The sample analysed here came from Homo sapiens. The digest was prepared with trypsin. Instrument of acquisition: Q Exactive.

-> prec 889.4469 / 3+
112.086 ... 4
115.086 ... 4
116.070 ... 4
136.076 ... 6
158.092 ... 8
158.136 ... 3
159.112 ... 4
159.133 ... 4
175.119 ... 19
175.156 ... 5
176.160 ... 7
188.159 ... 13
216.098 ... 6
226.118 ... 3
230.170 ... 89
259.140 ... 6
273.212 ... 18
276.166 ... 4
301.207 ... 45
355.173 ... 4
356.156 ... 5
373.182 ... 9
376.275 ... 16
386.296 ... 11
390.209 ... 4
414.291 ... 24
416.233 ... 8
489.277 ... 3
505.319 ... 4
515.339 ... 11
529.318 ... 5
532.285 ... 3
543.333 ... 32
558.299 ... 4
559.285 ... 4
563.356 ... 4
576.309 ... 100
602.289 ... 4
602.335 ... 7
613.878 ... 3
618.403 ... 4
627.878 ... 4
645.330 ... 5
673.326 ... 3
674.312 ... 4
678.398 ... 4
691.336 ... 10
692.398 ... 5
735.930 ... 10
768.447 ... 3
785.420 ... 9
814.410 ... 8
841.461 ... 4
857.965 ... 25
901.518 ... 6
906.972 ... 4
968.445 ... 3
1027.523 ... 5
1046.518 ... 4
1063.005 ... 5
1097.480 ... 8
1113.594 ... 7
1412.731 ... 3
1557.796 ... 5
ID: [+229.1629]-AIEPQK[+229.1629]EEADENYN[+0.9840]SVNTR (confidence 99%)
Mods: a TMT 6/10/11-plex tag on the N-terminus, a TMT 6/10/11-plex tag on K6 and deamidation on N14
Chemical formula: C107[13C]8H182N28[15N]2O42
Monoisotopic mass: 2665.3237 Da
Mass error: -1.8 ppm
Share of listed intensity explained: 70%
Cleavages seen: 16 of 18
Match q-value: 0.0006
From protein: Syntaxin-4 (STX4, Q12846)
Location: 103-121
Organism: Homo sapiens
Ion assignments: 112.09 = immonium R-NH3; 136.08 = immonium Y; 158.09 = y1-NH3; 175.12 = y1; 216.10 = int NT; 226.12 = int PQ; 230.17 = cleaved tag; 259.14 = y2-NH3; 273.21 = a1; 276.17 = y2; 301.21 = b1; 373.18 = y3-NH3; 386.30 = a2; 390.21 = y3; 414.29 = b2; 489.28 = y4; 515.34 = a3; 543.33 = b3; 558.30 = y5-H2O; 559.29 = y5-NH3; 563.36 = b6^2; 576.31 = y5; 627.88 = b7^2; 673.33 = y6-H2O; 674.31 = y6-NH3; 691.34 = y6; 692.40 = b8^2; 768.45 = b5; 841.46 = int PQK[+229.1629]EE; 906.97 = b12^2; 968.45 = y8; 1097.48 = y9